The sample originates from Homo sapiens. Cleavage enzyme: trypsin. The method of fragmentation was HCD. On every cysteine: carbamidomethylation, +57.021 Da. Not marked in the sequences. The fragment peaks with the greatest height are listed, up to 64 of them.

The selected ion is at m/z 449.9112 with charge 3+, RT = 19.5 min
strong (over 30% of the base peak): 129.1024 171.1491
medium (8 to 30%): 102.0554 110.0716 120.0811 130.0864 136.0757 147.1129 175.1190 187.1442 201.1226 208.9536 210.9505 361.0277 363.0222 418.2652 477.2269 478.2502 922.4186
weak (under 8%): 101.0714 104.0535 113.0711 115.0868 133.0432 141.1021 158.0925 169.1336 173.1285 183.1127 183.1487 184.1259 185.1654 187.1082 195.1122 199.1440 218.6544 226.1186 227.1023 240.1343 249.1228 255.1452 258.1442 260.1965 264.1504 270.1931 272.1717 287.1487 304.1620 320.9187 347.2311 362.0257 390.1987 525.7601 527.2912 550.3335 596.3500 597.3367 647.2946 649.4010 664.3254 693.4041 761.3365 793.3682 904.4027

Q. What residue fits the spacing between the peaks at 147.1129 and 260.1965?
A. Taking the difference yields 113.0836, in agreement with leucine or isoleucine (L/I), residue mass 113.0841.

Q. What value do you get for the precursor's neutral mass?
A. Result 1346.712 Da; calc: (m/z − 1.00728) × 3.

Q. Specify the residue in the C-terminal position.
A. Lysine, symbol K.

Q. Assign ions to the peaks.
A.
ion	m/z
y1	147.1129
y2	260.1965
y3	347.2311
y4	418.2652
y7	793.3682
y8	922.4186
y9(2+)	525.7601
b2	199.1440
y1-18	129.1024
y1-17	130.0864
y4-17(2+)	201.1226
y5-18(2+)	258.1442
y8-18	904.4027
a2	171.1491
imm(E)	102.0554
imm(M)	104.0535

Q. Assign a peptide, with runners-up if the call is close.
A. VVVKEEMDASIK
ID confidence: confident

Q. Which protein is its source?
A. Spermatogenesis-associated serine-rich protein 2 (SPATS2, Q86XZ4), residues 257 to 268.

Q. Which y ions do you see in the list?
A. y1, y2, y3, y4, y7, y8 and y9.